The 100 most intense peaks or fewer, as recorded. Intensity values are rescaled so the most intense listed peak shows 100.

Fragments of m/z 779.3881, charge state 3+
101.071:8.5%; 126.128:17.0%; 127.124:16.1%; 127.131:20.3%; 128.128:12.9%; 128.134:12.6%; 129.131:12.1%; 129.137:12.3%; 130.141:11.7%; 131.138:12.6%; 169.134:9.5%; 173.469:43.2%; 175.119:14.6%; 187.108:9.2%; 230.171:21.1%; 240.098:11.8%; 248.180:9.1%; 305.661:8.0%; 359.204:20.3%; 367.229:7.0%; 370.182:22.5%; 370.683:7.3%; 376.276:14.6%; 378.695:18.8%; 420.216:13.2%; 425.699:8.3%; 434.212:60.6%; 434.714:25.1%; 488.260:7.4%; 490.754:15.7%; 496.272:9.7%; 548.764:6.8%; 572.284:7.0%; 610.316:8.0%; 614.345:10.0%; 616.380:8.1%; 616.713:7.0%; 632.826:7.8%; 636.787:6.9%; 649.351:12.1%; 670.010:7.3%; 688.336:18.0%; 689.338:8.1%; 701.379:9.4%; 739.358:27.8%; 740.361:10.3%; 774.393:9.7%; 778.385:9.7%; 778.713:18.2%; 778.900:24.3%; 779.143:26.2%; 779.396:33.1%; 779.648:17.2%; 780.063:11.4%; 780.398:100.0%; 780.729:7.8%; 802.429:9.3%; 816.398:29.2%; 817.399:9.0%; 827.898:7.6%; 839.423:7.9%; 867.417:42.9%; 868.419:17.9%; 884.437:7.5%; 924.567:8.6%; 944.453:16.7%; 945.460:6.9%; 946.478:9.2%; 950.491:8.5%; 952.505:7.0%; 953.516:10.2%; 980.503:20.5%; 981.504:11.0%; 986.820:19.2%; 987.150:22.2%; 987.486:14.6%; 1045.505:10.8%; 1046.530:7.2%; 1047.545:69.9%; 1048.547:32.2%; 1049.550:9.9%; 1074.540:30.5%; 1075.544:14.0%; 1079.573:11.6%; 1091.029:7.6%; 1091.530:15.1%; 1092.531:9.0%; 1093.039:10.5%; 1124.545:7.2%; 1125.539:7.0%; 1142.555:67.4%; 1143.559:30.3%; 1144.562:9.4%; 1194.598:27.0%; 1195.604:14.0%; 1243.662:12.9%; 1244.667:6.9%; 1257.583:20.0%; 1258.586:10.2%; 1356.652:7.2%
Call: [+229.1629]-HENEQLVDPTQQSNQPSR, probability 99%
Elemental formula: C93[13C]4H155N30[15N]O36; Intensity explained: 50%; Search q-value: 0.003; Protein match: Major facilitator superfamily (MFS) profile domain-containing protein (CTHT_0011830, G0S0Z9); Residues: 243-260; Measured neutral mass: 2335.142 Da; Cleavage: one end was not made by the enzyme; Order not shown by the fragments: S13-Q15, P16-S17
Assignments:
imm Q: 101.071
tag reporter: 126.128
tag reporter: 127.124
tag reporter: 127.131
tag reporter: 128.128
tag reporter: 128.134
tag reporter: 129.131
tag reporter: 129.137
tag reporter: 130.141
tag reporter: 131.138
y1: 175.119
tag ion: 230.171
b3^2: 305.661
y3: 359.204
b1: 367.229
b4^2: 370.182
b4^2 13C: 370.683
b5-NH3^2: 425.699
b5^2: 434.212
b5^2 13C: 434.714
b6^2: 490.754
b2: 496.272
b3: 610.316
y6: 688.336
y6 13C: 689.338
b4: 739.358
b4 13C: 740.361
y7: 816.398
y7 13C: 817.399
a5: 839.423
b5: 867.417
b5 13C: 868.419
y8: 944.453
y8 13C: 945.460
a6: 952.505
b6: 980.503
b6 13C: 981.504
y9: 1045.505
b7: 1079.573
y10-H2O: 1124.545
y10-H2O 13C: 1125.539
y10: 1142.555
y10 13C: 1143.559
y10 13C2: 1144.562
b8: 1194.598
b8 13C: 1195.604
y11: 1257.583
y11 13C: 1258.586
y12: 1356.652

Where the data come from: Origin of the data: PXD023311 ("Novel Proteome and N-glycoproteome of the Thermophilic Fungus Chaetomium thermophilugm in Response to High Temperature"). The sample material stems from Thermochaetoides thermophila. Protein digestion was performed with trypsin. The mass spectrometer used was Q Exactive Plus, with HCD as the fragmentation method.